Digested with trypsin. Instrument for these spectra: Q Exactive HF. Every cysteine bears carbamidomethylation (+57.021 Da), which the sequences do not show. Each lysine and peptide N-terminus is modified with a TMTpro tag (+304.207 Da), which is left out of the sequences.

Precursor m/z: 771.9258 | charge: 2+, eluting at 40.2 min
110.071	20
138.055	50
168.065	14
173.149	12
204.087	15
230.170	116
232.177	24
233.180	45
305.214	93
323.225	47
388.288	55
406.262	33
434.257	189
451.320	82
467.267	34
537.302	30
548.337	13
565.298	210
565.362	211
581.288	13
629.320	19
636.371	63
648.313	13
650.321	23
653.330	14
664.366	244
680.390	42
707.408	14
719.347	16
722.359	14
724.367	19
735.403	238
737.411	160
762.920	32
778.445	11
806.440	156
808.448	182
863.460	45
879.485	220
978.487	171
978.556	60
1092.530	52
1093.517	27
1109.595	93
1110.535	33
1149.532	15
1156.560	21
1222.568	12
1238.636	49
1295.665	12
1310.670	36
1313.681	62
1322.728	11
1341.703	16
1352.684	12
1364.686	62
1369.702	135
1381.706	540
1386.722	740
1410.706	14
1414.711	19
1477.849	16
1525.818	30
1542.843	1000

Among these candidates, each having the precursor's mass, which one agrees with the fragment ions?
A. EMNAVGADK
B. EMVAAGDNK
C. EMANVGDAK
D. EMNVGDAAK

B fits best.

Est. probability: 0.99
Fragment assignments:
305.214	tag ion
406.262	a1
434.257	b1
451.320	y1
537.302	a2
548.337	y2-NH3
565.298	b2
565.362	y2
636.371	a3
664.366	b3
680.390	y3
707.408	a4
735.403	b4
737.411	y4
762.920	precursor-H2O 2+
778.445	a5
806.440	b5
808.448	y5
863.460	b6
879.485	y6
978.487	b7
978.556	y7
1092.530	b8
1109.595	y8
1542.843	precursor